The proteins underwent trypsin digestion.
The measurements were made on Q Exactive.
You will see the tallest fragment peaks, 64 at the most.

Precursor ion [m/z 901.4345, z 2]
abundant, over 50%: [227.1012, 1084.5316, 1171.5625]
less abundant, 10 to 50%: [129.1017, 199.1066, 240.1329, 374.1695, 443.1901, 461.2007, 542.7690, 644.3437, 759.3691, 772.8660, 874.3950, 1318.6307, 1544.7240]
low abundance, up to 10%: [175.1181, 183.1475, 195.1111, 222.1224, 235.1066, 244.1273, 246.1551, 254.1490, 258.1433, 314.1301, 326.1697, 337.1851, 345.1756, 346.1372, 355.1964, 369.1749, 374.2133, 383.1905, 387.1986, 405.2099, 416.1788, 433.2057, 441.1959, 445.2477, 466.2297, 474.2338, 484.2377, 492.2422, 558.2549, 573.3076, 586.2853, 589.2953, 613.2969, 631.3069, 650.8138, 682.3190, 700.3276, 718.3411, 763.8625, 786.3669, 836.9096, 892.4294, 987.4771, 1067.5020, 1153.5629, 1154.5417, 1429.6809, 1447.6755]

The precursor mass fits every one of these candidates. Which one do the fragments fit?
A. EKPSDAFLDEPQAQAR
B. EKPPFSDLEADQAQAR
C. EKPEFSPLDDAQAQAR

The answer is EKPEFSPLDDAQAQAR, option C. Counting the matched b and y ions gives 11 for A, 12 for B and 23 for C.

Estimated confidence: 99%
Interpreted peaks:
- 175.1181: y1
- 246.1551: y2
- 374.2133: y3
- 445.2477: y4
- 573.3076: y5
- 644.3437: y6
- 759.3691: y7
- 874.3950: y8
- 987.4771: y9
- 1084.5316: y10
- 542.7690: y10++
- 1171.5625: y11
- 586.2853: y11++
- 1318.6307: y12
- 1447.6755: y13
- 1544.7240: y14
- 772.8660: y14++
- 836.9096: y15++
- 258.1433: b2
- 355.1964: b3
- 484.2377: b4
- 631.3069: b5
- 718.3411: b6
- 1067.5020: y10-NH3
- 1153.5629: y11-H2O
- 1154.5417: y11-NH3
- 650.8138: y12-H2O++
- 763.8625: y14-H2O++
- 240.1329: b2-H2O
- 337.1851: b3-H2O
- 466.2297: b4-H2O
- 613.2969: b5-H2O
- 700.3276: b6-H2O
- 892.4294: precursor-H2O++
- 199.1066: internal PE-CO
- 227.1012: internal PE
- 235.1066: internal FS
- 326.1697: internal PLD
- 374.1695: internal PEF
- 441.1959: internal PLDD
- 461.2007: internal PEFS
- 558.2549: internal PEFSP